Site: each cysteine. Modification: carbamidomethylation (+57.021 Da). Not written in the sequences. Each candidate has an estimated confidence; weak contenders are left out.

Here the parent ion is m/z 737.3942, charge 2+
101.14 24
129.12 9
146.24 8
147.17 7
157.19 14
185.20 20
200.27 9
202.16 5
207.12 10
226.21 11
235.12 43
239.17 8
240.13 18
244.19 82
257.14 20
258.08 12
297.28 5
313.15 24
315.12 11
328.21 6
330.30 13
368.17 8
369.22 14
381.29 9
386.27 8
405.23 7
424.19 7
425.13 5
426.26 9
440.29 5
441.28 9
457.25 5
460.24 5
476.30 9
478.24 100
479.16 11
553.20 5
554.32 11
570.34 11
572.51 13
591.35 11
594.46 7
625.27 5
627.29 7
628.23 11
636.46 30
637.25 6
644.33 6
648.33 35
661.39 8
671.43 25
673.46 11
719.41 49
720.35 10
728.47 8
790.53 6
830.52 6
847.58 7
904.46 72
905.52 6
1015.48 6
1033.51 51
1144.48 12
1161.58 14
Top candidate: LAQQEGQAGIPHPK
Assignment confidence: 99%
Calculated mass: 1472.7736 Da
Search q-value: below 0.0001
Measured neutral mass: 1472.774 Da
Stretches of unproven order: L1-A2, P13-K14
Peak assignments:
101.14 24 ?
129.12 9 y1-18
146.24 8 ?
147.17 7 ?
157.19 14 a2
185.20 20 b2
200.27 9 ?
202.16 5 ?
207.12 10 ?
226.21 11 y2-18
235.12 43 ?
239.17 8 ?
240.13 18 ?
244.19 82 y2
257.14 20 ?
258.08 12 ?
297.28 5 ?
313.15 24 b3
315.12 11 ?
328.21 6 ?
330.30 13 ?
368.17 8 ?
369.22 14 ?
381.29 9 y3
386.27 8 ?
405.23 7 ?
424.19 7 b4-17
425.13 5 ?
426.26 9 ?
440.29 5 ?
441.28 9 b4
457.25 5 ?
460.24 5 y4-18
476.30 9 ?
478.24 100 y4
479.16 11 y4 isotope
553.20 5 b5-17
554.32 11 ?
570.34 11 b5
572.51 13 ?
591.35 11 y5
594.46 7 ?
625.27 5 ?
627.29 7 b6
628.23 11 ?
636.46 30 y12-18^2+
637.25 6 ?
644.33 6 ?
648.33 35 y6
661.39 8 ?
671.43 25 ?
673.46 11 ?
719.41 49 y7
720.35 10 y7 isotope
728.47 8 p-18^2+
790.53 6 ?
830.52 6 y8-17
847.58 7 y8
904.46 72 y9
905.52 6 y9 isotope
1015.48 6 y10-18
1033.51 51 y10
1144.48 12 y11-17
1161.58 14 y11

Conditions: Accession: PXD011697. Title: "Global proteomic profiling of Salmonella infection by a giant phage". The specimen is from Salmonella phage SPN3US. Digest: trypsin. What were the spectra measured on? Orbitrap Fusion Lumos. Low-resolution MS/MS; allow 0.5 m/z on fragment masses.